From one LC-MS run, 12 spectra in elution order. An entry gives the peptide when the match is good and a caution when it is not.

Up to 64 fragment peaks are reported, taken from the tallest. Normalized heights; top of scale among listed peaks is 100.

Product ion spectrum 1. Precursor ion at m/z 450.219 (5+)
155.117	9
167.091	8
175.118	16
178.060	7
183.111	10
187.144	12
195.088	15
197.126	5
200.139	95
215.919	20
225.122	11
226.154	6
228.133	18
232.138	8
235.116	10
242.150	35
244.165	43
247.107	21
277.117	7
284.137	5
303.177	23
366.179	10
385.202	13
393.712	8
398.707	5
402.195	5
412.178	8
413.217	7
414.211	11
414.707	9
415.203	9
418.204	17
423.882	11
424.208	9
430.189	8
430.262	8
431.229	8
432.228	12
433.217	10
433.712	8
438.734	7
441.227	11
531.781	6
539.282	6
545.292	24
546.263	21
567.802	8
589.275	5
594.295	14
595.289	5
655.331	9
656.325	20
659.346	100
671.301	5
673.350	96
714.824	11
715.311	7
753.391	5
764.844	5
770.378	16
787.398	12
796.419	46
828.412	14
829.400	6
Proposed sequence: GHGGKPWVSDFNHPHYQAGR [secure]
Modifications: none
Formula: C101H139N33O27
Share of listed intensity explained: 15%
Neutral mass: 2246.059 Da
Order not fixed by the main ion series: G1-H2, G3-V8, D10-H13
Matched peaks: 175.118 y1, 232.138 y2, 303.177 y3, 431.229 y4, 594.295 y5, 366.179 y6^2+, 828.412 y7, 414.707 y7^2+, 671.301 y11^2+, 714.824 y12^2+, 195.088 b2, 414.211 y4-NH3, 167.091 a2

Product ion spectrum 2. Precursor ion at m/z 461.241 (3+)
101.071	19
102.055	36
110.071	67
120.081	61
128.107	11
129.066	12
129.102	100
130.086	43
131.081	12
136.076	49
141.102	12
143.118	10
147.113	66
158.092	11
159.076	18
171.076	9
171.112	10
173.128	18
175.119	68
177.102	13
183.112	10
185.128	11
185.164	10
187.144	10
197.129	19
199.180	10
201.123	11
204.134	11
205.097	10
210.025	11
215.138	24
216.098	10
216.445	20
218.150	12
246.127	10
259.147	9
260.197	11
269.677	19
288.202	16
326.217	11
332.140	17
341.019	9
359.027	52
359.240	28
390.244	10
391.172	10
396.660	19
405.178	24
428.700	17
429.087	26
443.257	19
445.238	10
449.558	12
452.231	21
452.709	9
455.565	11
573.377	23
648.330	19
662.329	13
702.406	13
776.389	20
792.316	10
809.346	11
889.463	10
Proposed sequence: [Acetyl]-KNHEEEITALR [outside chance]
Neutral mass: 1380.701 Da
Matched peaks: 175.119 y1, 288.202 y2, 359.240 y3, 573.377 y5, 702.406 y6, 171.112 b1, 809.346 b6, 405.178 b6^2+, 158.092 y1-NH3, 443.257 y4-NH3, 332.140 b5-NH3^2+, 792.316 b6-NH3, 396.660 b6-NH3^2+, 452.709 b7-H2O^2+, 143.118 a1, 455.565 prec-NH3^3+, 102.055 immonium E, 110.071 immonium H

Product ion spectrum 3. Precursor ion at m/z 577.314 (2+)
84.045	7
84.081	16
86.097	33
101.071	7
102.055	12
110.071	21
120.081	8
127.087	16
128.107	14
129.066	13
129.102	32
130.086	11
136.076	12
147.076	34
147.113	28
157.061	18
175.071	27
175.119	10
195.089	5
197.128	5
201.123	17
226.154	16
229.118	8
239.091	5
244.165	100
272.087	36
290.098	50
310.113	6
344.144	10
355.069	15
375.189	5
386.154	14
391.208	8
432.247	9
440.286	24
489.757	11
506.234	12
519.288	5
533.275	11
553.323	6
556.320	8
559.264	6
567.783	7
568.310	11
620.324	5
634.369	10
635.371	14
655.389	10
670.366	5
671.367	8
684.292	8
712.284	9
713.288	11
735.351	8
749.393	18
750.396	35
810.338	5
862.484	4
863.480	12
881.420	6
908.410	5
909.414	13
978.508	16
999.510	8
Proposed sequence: [Acetyl]-IDDIVSGHKK [outside chance]
Neutral mass: 1152.613 Da
Matched peaks: 147.113 y1, 556.320 y5, 655.389 y6, 386.154 b3, 129.102 y1-H2O, 130.086 y1-NH3, 128.107 a1, 568.310 prec-H2O^2+, 84.081 immonium K-NH3, 86.097 immonium L/I, 110.071 immonium H

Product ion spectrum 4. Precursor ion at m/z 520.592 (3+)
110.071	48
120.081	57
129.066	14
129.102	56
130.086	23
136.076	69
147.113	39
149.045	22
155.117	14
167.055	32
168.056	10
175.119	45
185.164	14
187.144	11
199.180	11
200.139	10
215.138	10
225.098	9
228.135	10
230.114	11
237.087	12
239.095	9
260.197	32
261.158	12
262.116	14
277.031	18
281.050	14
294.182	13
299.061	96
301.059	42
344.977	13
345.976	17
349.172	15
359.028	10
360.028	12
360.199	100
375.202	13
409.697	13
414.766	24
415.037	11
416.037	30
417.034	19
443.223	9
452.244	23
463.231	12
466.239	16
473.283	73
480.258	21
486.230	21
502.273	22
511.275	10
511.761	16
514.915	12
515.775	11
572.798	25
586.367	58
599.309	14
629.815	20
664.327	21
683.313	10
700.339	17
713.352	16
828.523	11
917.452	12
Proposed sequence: [Delta:H(2)C(2)]-KGPNGYGFNLHSDK [probable]
Modifications: an acetaldehyde adduct on the N-terminus
Share of listed intensity explained: 31%
Neutral mass: 1558.754 Da
Order not fixed by the main ion series: G2-G5, S12-D13
Matched peaks: 147.113 y1, 349.172 y3, 486.230 y4, 599.309 y5, 713.352 y6, 917.452 y8, 155.117 b1, 480.258 b5, 700.339 b7, 129.102 y1-H2O, 130.086 y1-NH3, 463.231 b5-NH3, 683.313 b7-NH3, 514.915 prec-NH3^3+, 375.202 internal-FNL, 110.071 immonium H, 120.081 immonium F, 136.076 immonium Y

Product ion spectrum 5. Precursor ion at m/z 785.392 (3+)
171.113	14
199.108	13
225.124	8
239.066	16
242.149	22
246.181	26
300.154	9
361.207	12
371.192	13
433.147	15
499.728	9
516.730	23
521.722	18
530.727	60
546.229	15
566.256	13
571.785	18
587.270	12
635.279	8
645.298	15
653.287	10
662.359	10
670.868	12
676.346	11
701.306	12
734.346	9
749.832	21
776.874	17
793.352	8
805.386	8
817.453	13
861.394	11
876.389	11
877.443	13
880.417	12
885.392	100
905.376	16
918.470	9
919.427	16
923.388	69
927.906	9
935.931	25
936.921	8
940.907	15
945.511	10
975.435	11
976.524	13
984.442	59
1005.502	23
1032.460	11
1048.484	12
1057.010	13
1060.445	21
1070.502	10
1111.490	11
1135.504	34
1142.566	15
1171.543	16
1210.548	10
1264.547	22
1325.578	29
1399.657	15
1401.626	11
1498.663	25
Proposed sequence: IQEITEQLDITTSEYE[Carbamidomethyl]KEK [outside chance]; else IQEITEQLDITTSE[Carbamidomethyl]YEKEK [outside chance]; else IQEITEQLDITTSEYEKE[Carbamidomethyl]K [outside chance]
Same sequence; the site is what is uncertain.
Neutral mass: 2353.154 Da
Matched peaks for the first candidate: 1070.502 y8, 1171.543 y9, 1399.657 y11, 1057.010 y17^2+, 242.149 b2, 371.192 b3, 225.124 b2-NH3

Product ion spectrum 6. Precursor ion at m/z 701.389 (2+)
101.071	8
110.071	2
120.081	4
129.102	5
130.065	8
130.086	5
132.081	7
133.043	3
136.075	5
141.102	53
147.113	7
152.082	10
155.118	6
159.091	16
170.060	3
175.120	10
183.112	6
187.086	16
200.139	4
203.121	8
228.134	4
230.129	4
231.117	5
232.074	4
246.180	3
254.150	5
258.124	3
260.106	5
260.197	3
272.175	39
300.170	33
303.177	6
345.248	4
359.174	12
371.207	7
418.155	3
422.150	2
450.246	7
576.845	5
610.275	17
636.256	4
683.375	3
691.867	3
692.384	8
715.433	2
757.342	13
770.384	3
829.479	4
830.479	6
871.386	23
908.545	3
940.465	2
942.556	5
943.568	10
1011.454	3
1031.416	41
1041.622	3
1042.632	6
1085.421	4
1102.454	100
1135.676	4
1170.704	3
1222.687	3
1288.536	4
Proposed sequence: [Acetyl]-HSNLYLVATTLK [outside chance]
Neutral mass: 1400.763 Da
Matched peaks: 147.113 y1, 260.197 y2, 908.545 y8, 1135.676 y10, 770.384 b6, 129.102 y1-H2O, 130.086 y1-NH3, 152.082 a1, 692.384 prec-H2O^2+, 110.071 immonium H, 136.075 immonium Y

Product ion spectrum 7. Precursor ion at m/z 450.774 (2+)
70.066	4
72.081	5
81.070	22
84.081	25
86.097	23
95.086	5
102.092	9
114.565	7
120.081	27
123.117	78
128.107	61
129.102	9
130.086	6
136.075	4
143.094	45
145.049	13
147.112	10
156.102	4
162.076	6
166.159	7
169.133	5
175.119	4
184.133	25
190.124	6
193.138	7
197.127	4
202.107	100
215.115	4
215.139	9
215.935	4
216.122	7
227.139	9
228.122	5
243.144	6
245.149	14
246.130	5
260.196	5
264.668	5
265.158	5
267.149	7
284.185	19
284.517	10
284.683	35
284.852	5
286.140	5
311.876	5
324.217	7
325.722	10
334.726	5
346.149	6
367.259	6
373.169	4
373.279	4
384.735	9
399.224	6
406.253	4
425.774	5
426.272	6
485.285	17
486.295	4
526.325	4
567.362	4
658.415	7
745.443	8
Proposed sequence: [Acetyl]-ISGVELLK [favoured]
Neutral mass: 899.533 Da
Matched peaks: 147.112 y1, 260.196 y2, 373.279 y3, 658.415 y6, 745.443 y7, 156.102 b1, 399.224 b4, 129.102 y1-H2O, 130.086 y1-NH3, 128.107 a1, 215.139 a2, 72.081 immonium V, 84.081 immonium K-NH3, 86.097 immonium L/I

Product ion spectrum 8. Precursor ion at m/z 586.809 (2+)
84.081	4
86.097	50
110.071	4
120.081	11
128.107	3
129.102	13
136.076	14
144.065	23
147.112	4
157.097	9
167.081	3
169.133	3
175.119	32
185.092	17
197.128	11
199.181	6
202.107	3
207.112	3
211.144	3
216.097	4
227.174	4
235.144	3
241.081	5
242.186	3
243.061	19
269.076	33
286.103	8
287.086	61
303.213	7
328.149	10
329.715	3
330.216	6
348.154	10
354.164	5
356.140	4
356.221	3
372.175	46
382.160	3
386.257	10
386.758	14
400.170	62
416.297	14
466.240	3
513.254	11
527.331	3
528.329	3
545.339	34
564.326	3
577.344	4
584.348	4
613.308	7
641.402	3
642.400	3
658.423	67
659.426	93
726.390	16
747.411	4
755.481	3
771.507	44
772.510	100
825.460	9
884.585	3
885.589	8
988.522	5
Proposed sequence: [Acetyl]-AAYVLFYQR [favoured]
Neutral mass: 1171.603 Da
Matched peaks: 175.119 y1, 466.240 y3, 613.308 y4, 726.390 y5, 825.460 y6, 988.522 y7, 185.092 b2, 348.154 b3, 167.081 b2-H2O, 157.097 a2, 86.097 immonium L/I, 120.081 immonium F, 136.076 immonium Y

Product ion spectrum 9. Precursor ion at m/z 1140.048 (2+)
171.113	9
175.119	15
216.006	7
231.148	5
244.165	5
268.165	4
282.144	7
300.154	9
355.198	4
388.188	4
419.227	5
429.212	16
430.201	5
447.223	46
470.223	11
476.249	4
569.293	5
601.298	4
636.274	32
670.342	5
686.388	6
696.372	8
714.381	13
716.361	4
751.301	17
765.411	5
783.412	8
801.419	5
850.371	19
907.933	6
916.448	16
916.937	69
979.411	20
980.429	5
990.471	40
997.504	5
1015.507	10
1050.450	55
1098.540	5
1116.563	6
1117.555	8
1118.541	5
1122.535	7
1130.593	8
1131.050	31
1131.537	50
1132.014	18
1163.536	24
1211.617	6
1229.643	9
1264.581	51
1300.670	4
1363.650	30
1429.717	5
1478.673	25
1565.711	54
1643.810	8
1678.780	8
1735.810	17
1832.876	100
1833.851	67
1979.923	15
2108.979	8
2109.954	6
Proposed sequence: [Acetyl]-KEFPGLSDVTIAEVDC[Carbamidomethyl]TAER [probable]
Modifications: acetylation on the N-terminus and carbamidomethylation on C16
Formula: C97H155N25O36S
Share of listed intensity explained: 85%
Neutral mass: 2278.081 Da
Order not fixed by the main ion series: T17-E19
Matched peaks: 175.119 y1, 476.249 y4, 636.274 y5, 751.301 y6, 850.371 y7, 979.411 y8, 1050.450 y9, 1163.536 y10, 1264.581 y11, 1363.650 y12, 1478.673 y13, 1565.711 y14, 1678.780 y15, 1735.810 y16, 1832.876 y17, 916.937 y17^2+, 1979.923 y18, 990.471 y18^2+, 2108.979 y19, 171.113 b1, 300.154 b2, 447.223 b3, 601.298 b5, 714.381 b6, 801.419 b7, 916.448 b8, 1015.507 b9, 1116.563 b10, 1229.643 b11, 1300.670 b12, 1429.717 b13, 1643.810 b15, 907.933 y17-H2O^2+, 282.144 b2-H2O, 429.212 b3-H2O, 430.201 b3-NH3, 696.372 b6-H2O, 783.412 b7-H2O, 997.504 b9-H2O, 1098.540 b10-H2O, 1211.617 b11-H2O, 419.227 a3, 686.388 a6, 1131.050 prec-H2O^2+, 1131.537 prec-NH3^2+, 268.165 internal-PGL, 355.198 internal-PGLS, 470.223 internal-PGLSD, 569.293 internal-PGLSDV

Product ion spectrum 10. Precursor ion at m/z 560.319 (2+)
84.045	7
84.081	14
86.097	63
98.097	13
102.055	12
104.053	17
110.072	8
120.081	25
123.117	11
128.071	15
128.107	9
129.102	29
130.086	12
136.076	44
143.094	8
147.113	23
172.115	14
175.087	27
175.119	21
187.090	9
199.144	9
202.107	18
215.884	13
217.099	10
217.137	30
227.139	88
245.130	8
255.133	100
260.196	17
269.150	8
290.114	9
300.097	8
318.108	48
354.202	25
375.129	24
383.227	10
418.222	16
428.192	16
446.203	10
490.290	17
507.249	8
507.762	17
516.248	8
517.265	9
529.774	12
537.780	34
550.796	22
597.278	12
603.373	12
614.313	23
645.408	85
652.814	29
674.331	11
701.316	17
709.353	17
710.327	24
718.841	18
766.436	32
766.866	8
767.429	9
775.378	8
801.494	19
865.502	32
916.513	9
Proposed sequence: [Delta:H(2)C(2)]-VEVYLTELK [probable]
Modifications: an acetaldehyde adduct on the N-terminus
Share of listed intensity explained: 41%
Neutral mass: 1118.623 Da
Order not fixed by the main ion series: V1-E2, T6-E7
Matched peaks: 147.113 y1, 260.196 y2, 490.290 y4, 603.373 y5, 766.436 y6, 865.502 y7, 255.133 b2, 354.202 b3, 517.265 b4, 129.102 y1-H2O, 130.086 y1-NH3, 98.097 a1, 227.139 a2, 84.045 immonium E-H2O, 84.081 immonium K-NH3, 86.097 immonium L/I, 102.055 immonium E, 136.076 immonium Y

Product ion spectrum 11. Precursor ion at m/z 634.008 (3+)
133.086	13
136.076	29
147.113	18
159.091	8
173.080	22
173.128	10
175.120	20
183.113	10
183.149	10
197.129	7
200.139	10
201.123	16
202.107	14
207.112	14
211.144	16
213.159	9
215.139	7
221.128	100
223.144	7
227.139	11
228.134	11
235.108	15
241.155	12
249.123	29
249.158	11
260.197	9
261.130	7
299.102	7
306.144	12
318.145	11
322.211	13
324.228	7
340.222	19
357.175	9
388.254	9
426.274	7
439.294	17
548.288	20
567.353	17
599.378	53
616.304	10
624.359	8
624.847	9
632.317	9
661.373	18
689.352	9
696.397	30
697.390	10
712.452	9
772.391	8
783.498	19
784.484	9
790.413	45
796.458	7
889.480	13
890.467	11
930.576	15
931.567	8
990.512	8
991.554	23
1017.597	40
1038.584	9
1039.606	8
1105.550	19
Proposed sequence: [Delta:H(2)C(2)]-ITVVQEVDTVEIC[Carbamidomethyl]GALK [probable]
Modifications: an acetaldehyde adduct on the N-terminus and carbamidomethylation on C13
Share of listed intensity explained: 30%
Neutral mass: 1899.002 Da
Order not fixed by the main ion series: I1-T2, G14-A15
Matched peaks: 147.113 y1, 260.197 y2, 388.254 y4, 548.288 y5, 661.373 y6, 790.413 y7, 889.480 y8, 990.512 y9, 1105.550 y10, 241.155 b2, 340.222 b3, 439.294 b4, 567.353 b5, 696.397 b6, 772.391 y7-H2O, 223.144 b2-H2O, 322.211 b3-H2O, 213.159 a2, 357.175 internal-VQE

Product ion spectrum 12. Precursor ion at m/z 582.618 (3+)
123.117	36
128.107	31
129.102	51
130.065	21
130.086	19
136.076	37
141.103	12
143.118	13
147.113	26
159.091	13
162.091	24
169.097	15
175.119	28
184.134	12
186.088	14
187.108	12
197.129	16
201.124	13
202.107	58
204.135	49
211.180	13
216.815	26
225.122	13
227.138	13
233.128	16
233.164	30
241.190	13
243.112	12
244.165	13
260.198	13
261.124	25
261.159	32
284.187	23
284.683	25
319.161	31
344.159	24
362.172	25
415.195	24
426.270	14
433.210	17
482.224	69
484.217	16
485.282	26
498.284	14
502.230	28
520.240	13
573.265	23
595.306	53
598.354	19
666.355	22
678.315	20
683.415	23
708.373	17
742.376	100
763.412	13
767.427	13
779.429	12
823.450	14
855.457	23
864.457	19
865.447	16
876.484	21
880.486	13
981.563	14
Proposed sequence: [Acetyl]-FATASADGQIFIYDGK [probable]
Modifications: acetylation on the N-terminus
Formula: C80H116N18O26
Share of listed intensity explained: 52%
Neutral mass: 1744.832 Da
Order not fixed by the main ion series: F1-A2, A6-Q9
Matched peaks: 147.113 y1, 204.135 y2, 319.161 y3, 482.224 y4, 595.306 y5, 742.376 y6, 855.457 y7, 261.124 b2, 362.172 b3, 433.210 b4, 520.240 b5, 129.102 y1-H2O, 130.086 y1-NH3, 187.108 y2-NH3, 243.112 b2-H2O, 344.159 b3-H2O, 415.195 b4-H2O, 502.230 b5-H2O, 573.265 b6-H2O, 162.091 a1, 233.128 a2, 186.088 internal-GQ, 233.164 internal-IF-CO, 261.159 internal-IF, 136.076 immonium Y

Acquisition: The specimen is from Mus musculus. The study asks whether glycolipid- and galectin-driven (GL-Lect) endocytosis operates in mouse intestinal enterocytes. Galectins in jejunum enterocyte lysates were enriched with lactose beads and identified by MS. His-tagged galectin-3 bound to jejunum (versus PBS alone) was pulled down with Ni-NTA to identify its binding partners. Jejunum enterocyte lysates (Triton X-100/NP40); lactose-agarose pull-down with on-bead trypsin/LysC digestion, or Gal3-His Ni-NTA pull-down, SDS-PAGE band, in-gel digestion, StageTip desalting; nanoLC-MS/MS on Q Exactive HF-X or Orbitrap Fusion. Recorded for this sample: strain: C57BL/6; material: jejunum enterocytes. The proteins were cleaved with trypsin. Which fragmentation method? HCD.